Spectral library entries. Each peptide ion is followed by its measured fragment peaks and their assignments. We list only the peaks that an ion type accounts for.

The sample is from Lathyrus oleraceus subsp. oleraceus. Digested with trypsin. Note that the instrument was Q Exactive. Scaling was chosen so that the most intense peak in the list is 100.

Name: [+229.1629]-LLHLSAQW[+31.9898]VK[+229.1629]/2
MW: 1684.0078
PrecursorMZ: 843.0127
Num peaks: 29
110.072 11 imm(H)
200.104 2 internal AQ
223.155 7 internal LH-CO
230.170 100 cleaved tag
251.150 22 internal LH
287.136 2 internal SAQ
315.259 38 a1
343.254 78 b1
364.234 14 internal LHL
376.275 38 y1
418.173 2 internal AQW[+31.9898]
428.343 7 a2
456.338 63 b2
475.345 14 y2
565.402 20 a3
593.398 48 b3
676.385 24 y3-NH3
678.488 5 a4
693.414 11 y3
706.479 11 b4
775.500 7 b5-H2O
793.513 9 b5
804.444 3 y4-NH3
821.476 4 y4
892.509 11 y5
979.538 28 y6
1092.625 16 y7
1229.695 9 y8
1685.016 11 parent
Assignment confidence: 90%

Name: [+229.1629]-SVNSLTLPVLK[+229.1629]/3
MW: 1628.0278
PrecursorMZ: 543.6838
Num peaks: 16
230.170 78 cleaved tag
317.202 18 b1
376.276 84 y1
388.276 9 a2
416.271 17 b2
489.360 100 y2
530.314 46 b3
588.430 39 y3
589.351 26 a4
599.336 13 b4-H2O
617.345 79 b4
685.480 77 y4
702.434 13 a5
730.428 36 b5
813.466 83 b6-H2O
831.478 27 b6
Assignment confidence: 99%